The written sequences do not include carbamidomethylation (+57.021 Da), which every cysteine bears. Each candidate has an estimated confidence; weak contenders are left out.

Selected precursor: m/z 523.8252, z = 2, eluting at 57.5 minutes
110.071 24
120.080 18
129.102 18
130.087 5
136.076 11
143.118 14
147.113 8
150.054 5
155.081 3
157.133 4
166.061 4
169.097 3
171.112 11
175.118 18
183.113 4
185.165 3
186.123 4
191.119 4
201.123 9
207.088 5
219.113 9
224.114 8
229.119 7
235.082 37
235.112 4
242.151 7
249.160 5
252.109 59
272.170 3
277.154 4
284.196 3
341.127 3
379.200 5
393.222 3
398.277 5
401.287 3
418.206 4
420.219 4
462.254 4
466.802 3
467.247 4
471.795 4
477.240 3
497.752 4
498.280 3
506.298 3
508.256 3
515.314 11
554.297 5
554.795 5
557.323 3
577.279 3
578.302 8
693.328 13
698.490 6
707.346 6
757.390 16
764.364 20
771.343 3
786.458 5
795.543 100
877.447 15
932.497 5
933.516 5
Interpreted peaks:
mz,ion
175.118,y1 +R
401.287,y3 +LI
698.490,y6 +ALI
795.543,y7 +P
398.277,y7(2+)
466.802,y8(2+) +H
252.109,b2 +NH
235.082,b2-NH3
224.114,a2
515.314,precursor-NH3(2+)
169.097,int. PA
110.071,immonium H
Peptide matches:
  NHPALILIR (99%)
Chemical formula: C48H83N15O11
Calculated mass: 1045.6396 Da
Error: -3.6 ppm
Explained intensity: 46%
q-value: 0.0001
Protein match: FAST kinase domain-containing protein 4 (Tbrg4, G3HMC7)
Protein positions: 96-104
Precursor neutral mass: 1045.636 Da
Order taken from the database: A4-I6
Looks chimeric with: AVLADFQQR/2 at m/z 524.28, with b2 171.112, b3 284.196, y4 578.302, y5 693.328, y6 764.364, y7 877.447

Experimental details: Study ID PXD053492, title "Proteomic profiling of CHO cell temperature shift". The sample was prepared from Cricetulus griseus. Sample details: strain: CHO-K1 (monoclonal antibody producing); material: cells; medium: SFM-II; treatment: temperature shift to 31 °C. Protein cleavage by trypsin. The mass spectrometer used was Orbitrap Eclipse, with HCD as the fragmentation method.